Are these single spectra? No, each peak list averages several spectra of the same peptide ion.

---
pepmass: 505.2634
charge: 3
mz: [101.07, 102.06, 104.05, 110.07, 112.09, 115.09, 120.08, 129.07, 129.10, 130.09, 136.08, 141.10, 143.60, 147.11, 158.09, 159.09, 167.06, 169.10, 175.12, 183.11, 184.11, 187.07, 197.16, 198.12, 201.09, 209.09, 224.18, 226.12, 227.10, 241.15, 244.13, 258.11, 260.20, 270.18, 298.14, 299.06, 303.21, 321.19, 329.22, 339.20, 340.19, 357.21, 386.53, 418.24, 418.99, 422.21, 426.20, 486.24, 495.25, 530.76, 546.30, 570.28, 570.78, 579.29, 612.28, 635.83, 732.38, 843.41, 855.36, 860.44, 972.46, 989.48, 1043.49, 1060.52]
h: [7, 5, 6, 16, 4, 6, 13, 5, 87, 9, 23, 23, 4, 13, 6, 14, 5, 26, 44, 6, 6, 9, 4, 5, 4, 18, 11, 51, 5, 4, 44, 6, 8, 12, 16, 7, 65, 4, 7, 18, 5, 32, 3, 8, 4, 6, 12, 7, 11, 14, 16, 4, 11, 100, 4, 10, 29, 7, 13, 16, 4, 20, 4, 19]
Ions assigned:
y1: 175.12
y2: 303.21
y3: 418.24
y4: 546.30
y5: 732.38
y6: 860.44
y7: 989.48
y7++: 495.25
y8: 1060.52
y8++: 530.76
y9++: 579.29
y9+++: 386.53
y10++: 635.83
b2: 244.13
b3: 357.21
y1-NH3: 158.09
y2-NH3++: 143.60
y6-NH3: 843.41
y6-NH3++: 422.21
y7-NH3: 972.46
y7-H2O++: 486.24
y8-NH3: 1043.49
y9-H2O++: 570.28
y9-NH3++: 570.78
b2-H2O: 226.12
b2-NH3: 227.10
b3-H2O: 339.20
b3-NH3: 340.19
a3: 329.22
internal-PA-CO: 141.10
internal-PA: 169.10
internal-AE: 201.09
internal-EQ: 258.11
internal-PAE: 298.14
internal-PAEQ: 426.20
internal-PAEQW: 612.28
imm. Q: 101.07
imm. E: 102.06
imm. R-NH3: 112.09
imm. W: 159.09
Candidate: DKIPAEQWQDKR
Match confidence: 99%
Runners-up: none close
Modified residues: none
Calculated monoisotopic mass: 1512.7685 Da
Bond coverage: 10 of 11

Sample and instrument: Sample species: Escherichia coli. These are HCD spectra.